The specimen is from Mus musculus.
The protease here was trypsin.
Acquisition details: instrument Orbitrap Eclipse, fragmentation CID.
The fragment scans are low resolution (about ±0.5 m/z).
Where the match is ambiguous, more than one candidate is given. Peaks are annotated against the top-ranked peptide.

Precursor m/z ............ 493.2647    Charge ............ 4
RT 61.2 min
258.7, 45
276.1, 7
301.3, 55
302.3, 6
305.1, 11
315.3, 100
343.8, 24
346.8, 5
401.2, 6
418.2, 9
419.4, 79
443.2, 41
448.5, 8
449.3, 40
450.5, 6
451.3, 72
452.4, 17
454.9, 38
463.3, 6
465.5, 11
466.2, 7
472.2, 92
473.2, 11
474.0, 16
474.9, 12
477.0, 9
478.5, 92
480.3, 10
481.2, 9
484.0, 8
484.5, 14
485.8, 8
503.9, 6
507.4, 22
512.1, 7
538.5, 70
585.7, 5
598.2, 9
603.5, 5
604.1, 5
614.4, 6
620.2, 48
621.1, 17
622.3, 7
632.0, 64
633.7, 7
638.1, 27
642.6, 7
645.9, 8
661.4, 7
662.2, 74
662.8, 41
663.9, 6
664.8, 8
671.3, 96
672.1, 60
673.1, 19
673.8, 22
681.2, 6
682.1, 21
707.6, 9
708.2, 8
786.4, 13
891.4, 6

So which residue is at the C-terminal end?
Lysine, symbol K.

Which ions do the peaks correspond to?
y1 +K[TMTpro] at 451.3; y2 +S at 538.5; y9(2+) at 585.7; y11(2+) +GD at 671.3; b1 +[TMTpro]-N at 419.4; b7-H2O(2+) at 507.4; b12-H2O(2+) at 708.2; y1+i at 452.4

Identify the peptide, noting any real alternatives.
[TMTpro]-NPLGDDDASATASK[TMTpro]
Probability: 99%